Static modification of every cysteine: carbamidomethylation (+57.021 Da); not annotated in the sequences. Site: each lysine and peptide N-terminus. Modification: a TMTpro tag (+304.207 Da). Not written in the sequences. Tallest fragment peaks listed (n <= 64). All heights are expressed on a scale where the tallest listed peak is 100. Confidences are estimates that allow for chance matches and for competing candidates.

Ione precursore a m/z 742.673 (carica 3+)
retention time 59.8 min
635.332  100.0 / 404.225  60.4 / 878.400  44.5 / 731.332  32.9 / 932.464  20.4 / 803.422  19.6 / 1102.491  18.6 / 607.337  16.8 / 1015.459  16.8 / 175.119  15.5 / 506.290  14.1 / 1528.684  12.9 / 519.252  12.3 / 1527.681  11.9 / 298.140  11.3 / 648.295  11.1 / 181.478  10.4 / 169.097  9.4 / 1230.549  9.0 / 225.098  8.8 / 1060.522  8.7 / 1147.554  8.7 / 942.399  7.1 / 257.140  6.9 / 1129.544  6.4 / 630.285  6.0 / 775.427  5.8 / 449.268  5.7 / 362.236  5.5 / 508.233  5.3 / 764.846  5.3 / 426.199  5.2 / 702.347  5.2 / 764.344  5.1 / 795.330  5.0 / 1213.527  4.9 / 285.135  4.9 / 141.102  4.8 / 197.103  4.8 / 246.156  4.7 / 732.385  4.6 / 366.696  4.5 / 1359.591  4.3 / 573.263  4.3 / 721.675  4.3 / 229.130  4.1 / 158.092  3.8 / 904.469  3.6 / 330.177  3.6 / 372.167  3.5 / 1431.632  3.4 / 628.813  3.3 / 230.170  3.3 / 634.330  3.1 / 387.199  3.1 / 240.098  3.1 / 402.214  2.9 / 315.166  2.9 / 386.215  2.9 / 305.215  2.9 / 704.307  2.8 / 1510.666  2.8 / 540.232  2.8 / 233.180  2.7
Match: GSGEPAEQSHFM[Oxidation]EDGTAR
Probability: 99%
Calculated mass: 2224.9980 Da
Explained intensity: 89%
Bond coverage: 16 of 17
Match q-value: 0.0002
Source protein: Caskin-1 (Caskin1, Q6P9K8)
Residues: 1082-1099
Measured neutral mass: 2224.997 Da
Interpreted peaks:
- 175.12: y_1
- 246.16: y_2
- 404.23: y_4
- 519.25: y_5
- 648.30: y_6
- 795.33: y_7
- 942.40: y_8
- 540.23: y_9 2+
- 362.24: b_1
- 449.27: b_2
- 506.29: b_3
- 635.33: b_4
- 732.39: b_5
- 803.42: b_6
- 932.46: b_7
- 1060.52: b_8
- 1147.55: b_9
- 158.09: y_1-NH3
- 229.13: y_2-NH3
- 330.18: y_3-NH3
- 386.22: y_4-H2O
- 387.20: y_4-NH3
- 630.29: y_6-H2O
- 731.33: y_7-CH4SO
- 878.40: y_8-CH4SO
- 1015.46: y_9-CH4SO
- 508.23: y_9-CH4SO 2+
- 1102.49: y_10-CH4SO
- 1230.55: y_11-CH4SO
- 1359.59: y_12-CH4SO
- 1527.68: y_14-CH4SO
- 1129.54: b_9-H2O
- 607.34: a_4
- 775.43: a_6
- 904.47: a_7
- 141.10: int(PA-CO)
- 169.10: int(PA)
- 197.10: int(SH-CO)
- 225.10: int(SH)
- 257.14: int(HF-CO)
- 285.14: int(HF)
- 298.14: int(EPA)
- 372.17: int(SHF)
- 426.20: int(PAEQ)
- 305.22: cleaved tag
- 1528.68: y_14-CH4SO 13C

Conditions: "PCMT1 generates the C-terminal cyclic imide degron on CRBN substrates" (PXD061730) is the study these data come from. The study's record names Homo sapiens and Mus musculus. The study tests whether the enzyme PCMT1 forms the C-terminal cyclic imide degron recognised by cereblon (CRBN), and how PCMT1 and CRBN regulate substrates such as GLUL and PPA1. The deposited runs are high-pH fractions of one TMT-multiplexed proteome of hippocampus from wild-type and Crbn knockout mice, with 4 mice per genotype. The enzyme used for digestion was trypsin. Setup: Orbitrap Eclipse, HCD.